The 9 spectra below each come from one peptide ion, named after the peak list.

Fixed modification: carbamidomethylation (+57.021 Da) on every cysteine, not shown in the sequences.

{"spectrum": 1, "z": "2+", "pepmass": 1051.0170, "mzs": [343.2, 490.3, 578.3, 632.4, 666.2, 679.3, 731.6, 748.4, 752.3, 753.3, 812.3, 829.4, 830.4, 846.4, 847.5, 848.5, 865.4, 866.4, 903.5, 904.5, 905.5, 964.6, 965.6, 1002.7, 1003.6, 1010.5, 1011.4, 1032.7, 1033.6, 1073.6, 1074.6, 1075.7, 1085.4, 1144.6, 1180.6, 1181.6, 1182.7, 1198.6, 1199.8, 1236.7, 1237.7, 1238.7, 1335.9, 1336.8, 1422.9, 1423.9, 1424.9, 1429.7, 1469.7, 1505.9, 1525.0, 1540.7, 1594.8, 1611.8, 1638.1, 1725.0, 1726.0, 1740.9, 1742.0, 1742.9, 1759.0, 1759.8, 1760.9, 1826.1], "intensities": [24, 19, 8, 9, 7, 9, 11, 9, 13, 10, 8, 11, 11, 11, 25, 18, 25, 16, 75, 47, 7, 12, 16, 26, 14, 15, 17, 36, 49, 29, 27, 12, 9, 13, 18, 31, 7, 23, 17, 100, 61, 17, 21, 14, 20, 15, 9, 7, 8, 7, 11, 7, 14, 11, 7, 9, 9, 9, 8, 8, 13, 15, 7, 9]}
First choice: M(+15.99)QTSNTSVYAVGDVAAFPVK
Match confidence: secure
Calculated monoisotopic mass: 2100.0198 Da
Share of listed intensity explained: 68%
Backbone bonds with an ion: 14 of 19
Ions assigned:
- 343.2: y3+
- 490.3: y4+
- 578.3: b5+
- 632.4: y6+
- 679.3: b6+
- 731.6: y7+
- 748.4: b7-H2O+
- 829.4: y8-NH3+
- 846.4: y8+
- 847.5: b8-H2O+
- 848.5: b8-H2O+ iso1
- 865.4: b8+
- 866.4: b8+ iso1
- 903.5: y9+
- 904.5: y9+ iso1
- 1002.7: y10+
- 1003.6: y10+ iso1
- 1010.5: b9-H2O+
- 1011.4: b9-NH3+
- 1073.6: y11+
- 1180.6: b11-H2O+
- 1198.6: b11+
- 1199.8: b11+ iso1
- 1236.7: y12+
- 1237.7: y12+ iso1
- 1335.9: y13+
- 1336.8: y13+ iso1
- 1422.9: y14+
- 1423.9: y14+ iso1
- 1469.7: b14+
- 1505.9: y15-H2O+
- 1540.7: b15+
- 1611.8: b16+
- 1725.0: y17+
- 1726.0: y17+ iso1
- 1759.0: b17+
- 1759.8: b17+ iso1

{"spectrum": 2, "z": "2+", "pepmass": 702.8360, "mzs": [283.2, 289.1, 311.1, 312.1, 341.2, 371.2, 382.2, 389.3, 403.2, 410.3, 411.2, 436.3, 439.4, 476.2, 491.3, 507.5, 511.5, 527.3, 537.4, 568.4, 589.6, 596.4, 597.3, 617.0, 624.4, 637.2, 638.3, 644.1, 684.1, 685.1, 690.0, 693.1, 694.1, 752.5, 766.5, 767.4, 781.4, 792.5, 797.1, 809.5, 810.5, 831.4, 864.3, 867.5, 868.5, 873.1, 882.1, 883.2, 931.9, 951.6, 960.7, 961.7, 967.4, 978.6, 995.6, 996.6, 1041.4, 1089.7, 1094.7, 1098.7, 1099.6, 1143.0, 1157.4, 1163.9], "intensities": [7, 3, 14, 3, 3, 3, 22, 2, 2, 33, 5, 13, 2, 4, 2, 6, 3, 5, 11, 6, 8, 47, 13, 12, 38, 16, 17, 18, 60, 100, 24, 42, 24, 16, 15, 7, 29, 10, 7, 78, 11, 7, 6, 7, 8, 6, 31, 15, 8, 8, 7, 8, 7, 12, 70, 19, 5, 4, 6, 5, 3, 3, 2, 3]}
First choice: (-17.03)-QGAAVWGGASTFNR
Match confidence: secure
Calculated monoisotopic mass: 1403.6582 Da
Share of listed intensity explained: 49%
Backbone bonds with an ion: 8 of 13
Ions assigned:
- 283.2: a4+
- 289.1: y2+
- 311.1: b4+
- 382.2: a5+
- 410.3: b5+
- 411.2: b5+ iso1
- 436.3: y3+
- 537.4: y4+
- 568.4: a6+
- 596.4: b6+
- 597.3: b6+ iso1
- 624.4: y5+
- 752.5: y7+
- 781.4: b9+
- 792.5: y8-NH3+
- 809.5: y8+
- 810.5: y8+ iso1
- 868.5: b10+
- 951.6: b11-H2O+
- 978.6: y9-NH3+
- 995.6: y9+
- 996.6: y9+ iso1
- 1094.7: y10+
- 1098.7: b12-H2O+

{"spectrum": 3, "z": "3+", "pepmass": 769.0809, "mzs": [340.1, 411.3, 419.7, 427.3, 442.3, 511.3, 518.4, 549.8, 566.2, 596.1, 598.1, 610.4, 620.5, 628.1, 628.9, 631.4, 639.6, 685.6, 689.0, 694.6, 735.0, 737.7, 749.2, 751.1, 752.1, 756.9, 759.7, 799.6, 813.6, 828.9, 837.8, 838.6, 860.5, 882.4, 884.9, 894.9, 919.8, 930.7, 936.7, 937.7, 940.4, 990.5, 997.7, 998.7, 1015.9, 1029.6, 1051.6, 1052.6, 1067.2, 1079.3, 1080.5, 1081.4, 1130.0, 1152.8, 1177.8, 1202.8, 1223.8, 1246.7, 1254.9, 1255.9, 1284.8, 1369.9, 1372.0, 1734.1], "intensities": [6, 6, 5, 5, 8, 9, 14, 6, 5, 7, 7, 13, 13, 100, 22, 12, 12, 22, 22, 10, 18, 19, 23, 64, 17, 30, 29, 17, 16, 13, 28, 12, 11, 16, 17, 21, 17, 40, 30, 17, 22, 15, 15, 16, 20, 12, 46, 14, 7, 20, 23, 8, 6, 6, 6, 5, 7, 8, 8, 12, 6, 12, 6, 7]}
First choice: QLNAPLEAVDPQVADIIELEK
Match confidence: probable
Calculated monoisotopic mass: 2304.2213 Da
Share of listed intensity explained: 45%
Backbone bonds with an ion: 9 of 20
Ions assigned:
- 427.3: b4+
- 518.4: y4+
- 566.2: b11-H2O++
- 620.5: b6-NH3+
- 628.1: y11++
- 631.4: y5+
- 685.6: y12++
- 735.0: y13++
- 837.8: b8+ or b16++
- 894.9: b17++
- 930.7: y8+
- 936.7: b9+
- 937.7: b9+ iso1
- 940.4: y17++
- 1015.9: b19++
- 1029.6: y9+
- 1051.6: b10+
- 1052.6: b10+ iso1
- 1080.5: b20++ or y20-H2O++
- 1254.9: y11+
- 1369.9: y12+

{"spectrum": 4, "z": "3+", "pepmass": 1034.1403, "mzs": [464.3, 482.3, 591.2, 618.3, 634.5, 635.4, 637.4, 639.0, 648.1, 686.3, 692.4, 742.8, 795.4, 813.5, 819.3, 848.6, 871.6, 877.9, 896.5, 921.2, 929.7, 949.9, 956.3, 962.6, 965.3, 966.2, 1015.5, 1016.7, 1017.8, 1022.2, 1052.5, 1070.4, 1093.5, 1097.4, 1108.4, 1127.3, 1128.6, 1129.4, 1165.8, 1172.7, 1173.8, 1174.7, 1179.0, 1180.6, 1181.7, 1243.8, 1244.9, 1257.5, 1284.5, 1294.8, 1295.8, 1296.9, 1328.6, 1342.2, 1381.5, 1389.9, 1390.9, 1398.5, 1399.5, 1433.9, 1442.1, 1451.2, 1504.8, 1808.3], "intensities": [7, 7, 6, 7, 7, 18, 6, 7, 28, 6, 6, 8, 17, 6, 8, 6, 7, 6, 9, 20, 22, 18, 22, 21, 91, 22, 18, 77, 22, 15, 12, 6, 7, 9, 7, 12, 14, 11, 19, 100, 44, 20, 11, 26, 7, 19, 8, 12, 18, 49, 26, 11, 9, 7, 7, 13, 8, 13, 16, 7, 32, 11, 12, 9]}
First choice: HESQPSETGVQNPPPNSAAPLNENADLSEA
Match confidence: probable
Calculated monoisotopic mass: 3099.4017 Da
Share of listed intensity explained: 55%
Backbone bonds with an ion: 13 of 29
Ions assigned:
- 464.3: b4-H2O+
- 482.3: b4+
- 591.2: b11++
- 648.1: b12++
- 795.4: b7+
- 848.6: y8+
- 896.5: b8+
- 929.7: b18++
- 956.3: b19-H2O++
- 962.6: y9+
- 965.3: b19++
- 1052.5: b10+
- 1070.4: b21++
- 1127.3: b22++
- 1172.7: y11+
- 1173.8: y11+ iso1
- 1180.6: b11+
- 1181.7: b11+ iso1
- 1243.8: y12+
- 1244.9: y12+ iso1
- 1284.5: b25++
- 1294.8: b12+
- 1295.8: b12+ iso1
- 1398.5: b27++
- 1442.1: b28++

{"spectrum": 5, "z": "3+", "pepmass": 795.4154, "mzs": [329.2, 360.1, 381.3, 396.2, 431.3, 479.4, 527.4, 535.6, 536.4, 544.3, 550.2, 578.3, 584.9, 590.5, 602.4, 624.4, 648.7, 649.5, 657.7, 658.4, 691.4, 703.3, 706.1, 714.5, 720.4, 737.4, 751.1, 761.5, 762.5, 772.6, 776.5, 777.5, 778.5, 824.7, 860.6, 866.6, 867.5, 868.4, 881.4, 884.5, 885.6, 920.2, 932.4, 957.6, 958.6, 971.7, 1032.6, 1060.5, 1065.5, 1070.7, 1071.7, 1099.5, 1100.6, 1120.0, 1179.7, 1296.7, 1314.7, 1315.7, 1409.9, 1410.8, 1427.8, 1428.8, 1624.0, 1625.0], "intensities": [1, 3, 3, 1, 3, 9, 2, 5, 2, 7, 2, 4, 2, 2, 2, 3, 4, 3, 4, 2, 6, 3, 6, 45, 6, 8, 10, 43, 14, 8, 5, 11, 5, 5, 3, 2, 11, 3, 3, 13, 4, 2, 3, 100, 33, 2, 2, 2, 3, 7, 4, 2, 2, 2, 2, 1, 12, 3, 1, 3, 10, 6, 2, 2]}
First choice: TFFNNLFSQSQLPVPEFLQK
Match confidence: secure
Calculated monoisotopic mass: 2383.2212 Da
Share of listed intensity explained: 76%
Backbone bonds with an ion: 8 of 19
Ions assigned:
- 381.3: y6++
- 479.4: y8++
- 624.4: b5+
- 714.5: b12++
- 720.4: b6-NH3+
- 737.4: b6+
- 751.1: y13++
- 761.5: y6+
- 762.5: y6+ iso1
- 824.7: y14++
- 860.6: y7+
- 866.6: b7-H2O+
- 867.5: b7-NH3+
- 868.4: b7-NH3+ iso1
- 884.5: b7+
- 885.6: b7+ iso1
- 957.6: y8+
- 958.6: y8+ iso1
- 1070.7: y9+
- 1071.7: y9+ iso1
- 1099.5: b9+
- 1100.6: b9+ iso1
- 1314.7: b11+
- 1315.7: b11+ iso1
- 1410.8: b12-NH3+
- 1427.8: b12+
- 1428.8: b12+ iso1
- 1624.0: b14+
- 1625.0: b14+ iso1

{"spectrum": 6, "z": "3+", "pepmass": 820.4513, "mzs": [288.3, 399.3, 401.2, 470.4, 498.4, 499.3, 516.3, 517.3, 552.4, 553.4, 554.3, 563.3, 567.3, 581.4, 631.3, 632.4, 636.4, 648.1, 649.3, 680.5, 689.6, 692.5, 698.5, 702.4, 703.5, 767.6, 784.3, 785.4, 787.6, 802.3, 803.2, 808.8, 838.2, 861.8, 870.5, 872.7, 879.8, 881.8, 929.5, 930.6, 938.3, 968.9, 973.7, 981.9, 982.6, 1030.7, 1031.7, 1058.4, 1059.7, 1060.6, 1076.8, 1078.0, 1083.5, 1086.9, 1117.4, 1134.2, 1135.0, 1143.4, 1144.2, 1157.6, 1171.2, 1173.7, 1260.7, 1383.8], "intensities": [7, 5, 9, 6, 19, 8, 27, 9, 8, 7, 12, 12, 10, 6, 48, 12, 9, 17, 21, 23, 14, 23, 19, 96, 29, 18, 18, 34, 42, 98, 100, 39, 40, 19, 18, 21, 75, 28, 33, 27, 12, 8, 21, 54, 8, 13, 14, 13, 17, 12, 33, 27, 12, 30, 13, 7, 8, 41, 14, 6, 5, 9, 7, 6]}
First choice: LLTAVSLSTPVTEAFNLADDILR
Match confidence: secure
Calculated monoisotopic mass: 2458.3319 Da
Share of listed intensity explained: 59%
Backbone bonds with an ion: 17 of 22
Ions assigned:
- 288.3: y2+
- 399.3: b4+
- 401.2: y3+
- 470.4: a5+
- 498.4: b5+
- 516.3: y4+
- 517.3: y4+ iso1
- 567.3: b6-H2O+
- 631.3: y5+
- 632.4: y5+ iso1
- 648.1: b13-H2O++
- 680.5: b7-H2O+ or y12-H2O++
- 689.6: y12++
- 692.5: b14++
- 698.5: b7+
- 702.4: y6+
- 703.5: y6+ iso1
- 767.6: b8-H2O+
- 785.4: b8+
- 787.6: y14++
- 838.2: y15++
- 870.5: b17-H2O++
- 879.8: b17++
- 881.8: y16++
- 929.5: y8+
- 938.3: y17++
- 981.9: y18++
- 1076.8: y9+
- 1086.9: b21++
- 1117.4: y21++
- 1134.2: b22-H2O++
- 1143.4: b22++
- 1173.7: y22++
- 1383.8: b14+

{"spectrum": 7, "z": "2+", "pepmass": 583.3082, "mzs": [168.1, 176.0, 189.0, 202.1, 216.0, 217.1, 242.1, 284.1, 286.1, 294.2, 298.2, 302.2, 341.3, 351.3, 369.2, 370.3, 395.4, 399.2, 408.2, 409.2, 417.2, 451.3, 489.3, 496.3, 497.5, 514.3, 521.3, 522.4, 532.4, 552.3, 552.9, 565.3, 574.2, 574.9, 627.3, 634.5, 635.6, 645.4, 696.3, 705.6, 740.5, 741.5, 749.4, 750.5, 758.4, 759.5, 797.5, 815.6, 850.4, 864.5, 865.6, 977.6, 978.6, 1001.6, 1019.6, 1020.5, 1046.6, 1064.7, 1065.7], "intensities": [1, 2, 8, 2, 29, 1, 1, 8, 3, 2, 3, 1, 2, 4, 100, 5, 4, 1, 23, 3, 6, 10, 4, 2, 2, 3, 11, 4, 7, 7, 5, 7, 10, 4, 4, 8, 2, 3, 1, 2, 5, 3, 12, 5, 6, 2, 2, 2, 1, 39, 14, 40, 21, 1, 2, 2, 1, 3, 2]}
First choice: TSLDDLLGGFK
Match confidence: secure
Calculated monoisotopic mass: 1164.6027 Da
Share of listed intensity explained: 56%
Backbone bonds with an ion: 9 of 10
Ions assigned:
- 189.0: b2+
- 284.1: b3-H2O+
- 294.2: y2+
- 302.2: b3+
- 351.3: y3+
- 408.2: y4+
- 409.2: y4+ iso1
- 417.2: b4+
- 489.3: y9++
- 514.3: b5-H2O+
- 521.3: y5+
- 522.4: y5+ iso1
- 532.4: b5+
- 574.2: parent-H2O++
- 627.3: b6-H2O+
- 634.5: y6+
- 635.6: y6+ iso1
- 645.4: b6+
- 740.5: b7-H2O+
- 749.4: y7+
- 750.5: y7+ iso1
- 758.4: b7+
- 759.5: b7+ iso1
- 864.5: y8+
- 865.6: y8+ iso1
- 977.6: y9+
- 978.6: y9+ iso1
- 1046.6: y10-H2O+
- 1064.7: y10+
- 1065.7: y10+ iso1

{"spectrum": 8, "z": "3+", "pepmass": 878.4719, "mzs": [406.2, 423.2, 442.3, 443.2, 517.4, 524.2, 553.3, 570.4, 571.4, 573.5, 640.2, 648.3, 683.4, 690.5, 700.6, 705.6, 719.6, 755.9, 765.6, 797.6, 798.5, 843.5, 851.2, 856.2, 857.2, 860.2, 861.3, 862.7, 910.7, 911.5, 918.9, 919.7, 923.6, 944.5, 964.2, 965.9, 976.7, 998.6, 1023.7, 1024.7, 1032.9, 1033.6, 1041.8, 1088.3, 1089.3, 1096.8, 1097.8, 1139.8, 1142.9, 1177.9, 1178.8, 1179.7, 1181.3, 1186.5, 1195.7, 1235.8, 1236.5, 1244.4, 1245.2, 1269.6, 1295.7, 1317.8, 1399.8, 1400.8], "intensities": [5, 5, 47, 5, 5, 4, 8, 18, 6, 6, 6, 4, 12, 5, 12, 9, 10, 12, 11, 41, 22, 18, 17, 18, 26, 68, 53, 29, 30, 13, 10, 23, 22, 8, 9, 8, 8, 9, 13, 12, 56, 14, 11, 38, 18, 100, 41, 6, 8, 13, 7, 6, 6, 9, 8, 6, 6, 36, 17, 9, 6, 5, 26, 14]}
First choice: KYDLNAAM(+15.99)PFQLSDILNLQPVVK
Match confidence: probable
Calculated monoisotopic mass: 2632.3935 Da
Share of listed intensity explained: 43%
Backbone bonds with an ion: 9 of 22
Ions assigned:
- 442.3: y4+
- 443.2: y4+ iso1
- 553.3: y5-NH3+
- 570.4: y5+
- 571.4: y5+ iso1
- 648.3: b11++
- 683.4: y6+
- 797.6: y7+
- 798.5: y7+ iso1
- 856.2: y15++
- 862.7: b15++
- 910.7: y8+
- 918.9: b16++
- 923.6: b8+
- 1023.7: y9+
- 1032.9: b18++
- 1096.8: b19++
- 1244.4: b22++
- 1295.7: b11+

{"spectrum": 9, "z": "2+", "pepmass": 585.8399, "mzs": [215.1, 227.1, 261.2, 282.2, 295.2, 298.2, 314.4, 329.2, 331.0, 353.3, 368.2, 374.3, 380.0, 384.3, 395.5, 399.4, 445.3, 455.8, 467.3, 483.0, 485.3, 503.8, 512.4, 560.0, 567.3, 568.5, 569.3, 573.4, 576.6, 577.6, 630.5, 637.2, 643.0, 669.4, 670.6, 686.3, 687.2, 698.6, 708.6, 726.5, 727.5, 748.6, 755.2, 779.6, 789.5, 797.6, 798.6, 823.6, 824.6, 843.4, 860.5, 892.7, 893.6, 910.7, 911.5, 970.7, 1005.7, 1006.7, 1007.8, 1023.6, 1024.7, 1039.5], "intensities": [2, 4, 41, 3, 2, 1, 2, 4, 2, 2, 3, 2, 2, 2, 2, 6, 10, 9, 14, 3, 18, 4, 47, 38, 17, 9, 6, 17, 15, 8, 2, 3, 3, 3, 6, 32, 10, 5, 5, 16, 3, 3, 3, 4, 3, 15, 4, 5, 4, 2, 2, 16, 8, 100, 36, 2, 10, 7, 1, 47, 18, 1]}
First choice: TVGAGVIQAIIE
Match confidence: secure
Calculated monoisotopic mass: 1169.6656 Da
Share of listed intensity explained: 67%
Backbone bonds with an ion: 7 of 11
Ions assigned:
- 261.2: y2+
- 329.2: b4+
- 368.2: b5-H2O+
- 374.3: y3+
- 445.3: y4+
- 467.3: b6-H2O+
- 485.3: b6+
- 573.4: y5+
- 576.6: parent-H2O++
- 669.4: y6-NH3+
- 686.3: y6+
- 687.2: y6+ iso1
- 708.6: b8-H2O+
- 726.5: b8+
- 727.5: b8+ iso1
- 779.6: b9-H2O+
- 797.6: b9+
- 798.6: b9+ iso1
- 892.7: b10-H2O+
- 893.6: b10-H2O+ iso1
- 910.7: b10+
- 911.5: b10+ iso1
- 1005.7: b11-H2O+
- 1023.6: b11+
- 1024.7: b11+ iso1

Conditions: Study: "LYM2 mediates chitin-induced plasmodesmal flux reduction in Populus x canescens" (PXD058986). The sample comes from Populus tremula x Populus alba. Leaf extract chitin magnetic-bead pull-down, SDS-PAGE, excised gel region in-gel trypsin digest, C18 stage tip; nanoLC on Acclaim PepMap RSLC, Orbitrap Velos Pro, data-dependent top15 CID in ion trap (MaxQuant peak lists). Proteolytic enzyme: trypsin. Instrument | LTQ Orbitrap Velos. Fragment m/z values are accurate only to about 0.5.